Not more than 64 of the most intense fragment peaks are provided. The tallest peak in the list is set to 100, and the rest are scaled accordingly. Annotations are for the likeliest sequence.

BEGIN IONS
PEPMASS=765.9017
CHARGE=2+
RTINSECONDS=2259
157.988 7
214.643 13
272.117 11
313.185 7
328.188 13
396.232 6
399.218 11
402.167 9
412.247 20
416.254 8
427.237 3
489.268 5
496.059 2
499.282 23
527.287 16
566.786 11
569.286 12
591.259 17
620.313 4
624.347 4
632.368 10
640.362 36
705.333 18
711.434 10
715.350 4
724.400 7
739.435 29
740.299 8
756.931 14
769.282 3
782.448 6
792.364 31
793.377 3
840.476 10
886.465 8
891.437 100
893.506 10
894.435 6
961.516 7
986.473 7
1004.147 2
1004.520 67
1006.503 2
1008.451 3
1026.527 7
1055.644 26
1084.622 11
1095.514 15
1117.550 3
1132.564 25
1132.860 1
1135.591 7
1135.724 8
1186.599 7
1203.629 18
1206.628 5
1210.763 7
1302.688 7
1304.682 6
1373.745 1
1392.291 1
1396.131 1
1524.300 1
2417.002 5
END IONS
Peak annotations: {"y5": 489.268, "y7 +SE": 705.333, "y8 +S": 792.364, "y9 +V": 891.437, "y10 +I": 1004.520, "y11 +Q": 1132.564, "y11^2": 566.786, "y12 +A": 1203.629, "y13 +V": 1302.688, "b3 +DIV": 328.188, "b4 +A": 399.218, "b5 +Q": 527.287, "b6 +I": 640.362, "b7 +V": 739.435, "y12-17": 1186.599, "a5": 499.282, "a7": 711.434, "internal AQI": 313.185}
Top candidate: DIVAQIVSSEIGGDK 0.99
PTMs: none; Calculated mass: 1529.7937 Da; Error: -3.2 ppm; Cleavages seen: 8 of 14; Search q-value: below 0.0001; Protein's organism: Periconia digitata; Neutral mass: 1529.789 Da

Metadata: The analysed material came from Periconia digitata. Sample details: strain: Y3 (CNCM I-4278); material: mycelium. Proteins were subjected to digestion with trypsin. Data were collected on timsTOF Pro.